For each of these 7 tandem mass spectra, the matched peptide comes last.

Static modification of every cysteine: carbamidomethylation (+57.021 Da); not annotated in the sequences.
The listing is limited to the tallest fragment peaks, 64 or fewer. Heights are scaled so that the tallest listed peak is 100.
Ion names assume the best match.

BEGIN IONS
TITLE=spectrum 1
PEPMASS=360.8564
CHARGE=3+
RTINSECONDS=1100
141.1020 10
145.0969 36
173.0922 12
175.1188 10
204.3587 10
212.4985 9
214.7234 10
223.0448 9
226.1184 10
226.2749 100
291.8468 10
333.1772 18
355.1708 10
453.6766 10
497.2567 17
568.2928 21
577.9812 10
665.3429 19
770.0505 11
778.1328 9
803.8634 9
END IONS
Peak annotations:
a2: 145.0969
b2: 173.0922
y1: 175.1188
b3-H2O: 226.1184
y7++: 333.1772
y5: 497.2567
y6: 568.2928
y7: 665.3429
Peptide call: TAATAPAAGGHR (probable)
From protein: RNA helicase (CHLRE_07g329150v5, A0A2K3DJQ8); Species: Chlamydomonas reinhardtii

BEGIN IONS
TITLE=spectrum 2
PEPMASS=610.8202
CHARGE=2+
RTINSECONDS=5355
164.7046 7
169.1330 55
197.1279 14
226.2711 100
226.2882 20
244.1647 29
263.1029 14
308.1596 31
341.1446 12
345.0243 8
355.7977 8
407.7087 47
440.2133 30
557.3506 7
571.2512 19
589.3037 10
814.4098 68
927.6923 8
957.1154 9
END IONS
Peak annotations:
y2: 244.1647
b3: 308.1596
int PQD: 341.1446
y7++: 407.7087
int VPQD: 440.2133
int PQDVM: 571.2512
y5: 589.3037
y7: 814.4098
Peptide call: (-17.03)-QVPVPQDVMPK (probable)
From protein: Uncharacterized protein (CHLRE_10g444500v5, A8IHY1); Species: Chlamydomonas reinhardtii

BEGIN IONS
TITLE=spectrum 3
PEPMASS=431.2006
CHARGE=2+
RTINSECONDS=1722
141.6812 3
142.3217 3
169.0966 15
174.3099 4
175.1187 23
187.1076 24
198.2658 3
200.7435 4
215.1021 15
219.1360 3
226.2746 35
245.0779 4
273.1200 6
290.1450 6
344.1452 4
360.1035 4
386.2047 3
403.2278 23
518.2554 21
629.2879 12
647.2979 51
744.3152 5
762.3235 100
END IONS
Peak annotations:
y1: 175.1187
a2: 187.1076
b2: 215.1021
int DE: 245.0779
y2-NH3: 273.1200
y2: 290.1450
b3: 344.1452
int DED: 360.1035
y3-NH3: 386.2047
y3: 403.2278
y4: 518.2554
y5-H2O: 629.2879
y5: 647.2979
y6-H2O: 744.3152
y6: 762.3235
Peptide call: VDEDLDR (secure)
From protein: Signal recognition particle subunit SRP72 (CHLRE_03g182500v5, A8JH66); Species: Chlamydomonas reinhardtii

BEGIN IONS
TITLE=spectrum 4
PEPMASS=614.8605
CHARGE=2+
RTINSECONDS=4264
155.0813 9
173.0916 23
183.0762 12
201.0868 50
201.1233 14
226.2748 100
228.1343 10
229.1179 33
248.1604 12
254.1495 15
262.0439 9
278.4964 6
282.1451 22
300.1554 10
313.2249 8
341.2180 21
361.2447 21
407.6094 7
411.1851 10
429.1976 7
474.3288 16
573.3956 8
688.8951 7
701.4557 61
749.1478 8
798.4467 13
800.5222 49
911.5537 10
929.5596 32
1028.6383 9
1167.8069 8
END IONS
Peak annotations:
a2: 173.0916
b2-H2O: 183.0762
b2: 201.0868
int VE-CO: 201.1233
int VGA: 228.1343
int VE: 229.1179
y2: 248.1604
b3-H2O: 282.1451
b3: 300.1554
int GAVI: 341.2180
y3: 361.2447
b4-H2O: 411.1851
b4: 429.1976
y4: 474.3288
y5: 573.3956
y7: 701.4557
y8: 800.5222
y9-H2O: 911.5537
y9: 929.5596
y10: 1028.6383
Peptide call: EAVEVGAVIITK (secure)
From protein: Signal recognition particle 54 kDa protein (CHLRE_13g569200v5, A8HS79); Species: Chlamydomonas reinhardtii

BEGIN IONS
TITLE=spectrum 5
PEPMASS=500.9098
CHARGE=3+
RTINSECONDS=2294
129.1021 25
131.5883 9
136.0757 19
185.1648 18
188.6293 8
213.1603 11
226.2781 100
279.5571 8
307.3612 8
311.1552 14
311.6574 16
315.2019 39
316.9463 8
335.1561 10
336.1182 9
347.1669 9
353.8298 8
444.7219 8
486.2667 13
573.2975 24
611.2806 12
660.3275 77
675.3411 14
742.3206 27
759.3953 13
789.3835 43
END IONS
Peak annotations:
y1-H2O: 129.1021
immonium Y: 136.0757
y3: 315.2019
int DGY: 336.1182
y5: 486.2667
y6: 573.2975
b5: 611.2806
y7: 660.3275
b6: 742.3206
y8: 759.3953
Peptide call: FKDGYMVSSGNPAK (probable)
From protein: 40S ribosomal protein S3 (CHLRE_02g102250v5, A0A2K3E2C7); Species: Chlamydomonas reinhardtii

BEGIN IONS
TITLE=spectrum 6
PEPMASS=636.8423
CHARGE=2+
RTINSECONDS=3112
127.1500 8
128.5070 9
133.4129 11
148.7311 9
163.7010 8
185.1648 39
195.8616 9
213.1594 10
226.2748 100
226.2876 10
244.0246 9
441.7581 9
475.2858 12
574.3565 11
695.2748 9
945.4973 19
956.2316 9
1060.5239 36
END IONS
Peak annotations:
a2: 185.1648
b2: 213.1594
y5: 475.2858
y6: 574.3565
y10: 945.4973
y11: 1060.5239
Peptide call: VIDGQADVGASLK (probable)
From protein: Uncharacterized protein (CHLRE_17g722750v5, A8J6H7); Species: Chlamydomonas reinhardtii

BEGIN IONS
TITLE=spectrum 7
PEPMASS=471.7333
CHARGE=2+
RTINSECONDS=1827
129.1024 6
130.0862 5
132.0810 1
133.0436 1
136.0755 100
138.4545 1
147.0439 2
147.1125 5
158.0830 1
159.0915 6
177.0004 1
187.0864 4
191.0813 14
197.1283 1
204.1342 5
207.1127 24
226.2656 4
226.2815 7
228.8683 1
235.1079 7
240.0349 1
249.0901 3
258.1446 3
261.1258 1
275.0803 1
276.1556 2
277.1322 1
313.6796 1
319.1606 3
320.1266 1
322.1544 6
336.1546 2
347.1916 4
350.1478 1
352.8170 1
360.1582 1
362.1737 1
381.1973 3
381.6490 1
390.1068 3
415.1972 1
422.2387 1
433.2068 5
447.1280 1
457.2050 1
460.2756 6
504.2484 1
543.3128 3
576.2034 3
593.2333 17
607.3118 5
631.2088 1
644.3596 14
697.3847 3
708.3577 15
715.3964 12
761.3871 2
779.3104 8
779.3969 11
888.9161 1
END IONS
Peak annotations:
y1-H2O: 129.1024
y1-NH3: 130.0862
immonium Y: 136.0755
y1: 147.1125
a2: 207.1127
b2: 235.1079
int TM(+15.99): 249.0901
y2-H2O: 258.1446
int M(+15.99)L: 261.1258
y2: 276.1556
int ATM(+15.99): 320.1266
b3: 336.1546
y3: 347.1916
int TM(+15.99)L: 362.1737
y7-H2O++: 381.1973
y4: 460.2756
y5-CH4SO: 543.3128
y5: 607.3118
y6-CH4SO: 644.3596
y6: 708.3577
y7-CH4SO: 715.3964
y7-H2O: 761.3871
y7: 779.3969
Peptide call: YATM(+15.99)LAEK (secure)
From protein: phosphoenolpyruvate carboxykinase (ATP) (CHLRE_02g141400v5, A8J0N7); Species: Chlamydomonas reinhardtii

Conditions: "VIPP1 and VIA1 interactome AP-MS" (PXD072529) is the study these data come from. Species in the dataset: Synechocystis sp. PCC 6803 and Chlamydomonas reinhardtii. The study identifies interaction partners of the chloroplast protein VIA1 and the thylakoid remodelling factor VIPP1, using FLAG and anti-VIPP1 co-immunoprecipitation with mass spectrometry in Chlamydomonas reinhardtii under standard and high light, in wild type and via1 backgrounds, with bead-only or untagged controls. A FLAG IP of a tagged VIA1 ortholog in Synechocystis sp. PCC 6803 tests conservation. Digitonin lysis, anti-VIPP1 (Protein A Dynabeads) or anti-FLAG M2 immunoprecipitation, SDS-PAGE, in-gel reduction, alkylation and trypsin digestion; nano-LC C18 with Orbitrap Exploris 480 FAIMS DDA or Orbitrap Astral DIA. Sample conditions: extract: co-immunoprecipitation eluate, in-gel trypsin digest. Digestion was done with trypsin. Peptides were fragmented with HCD.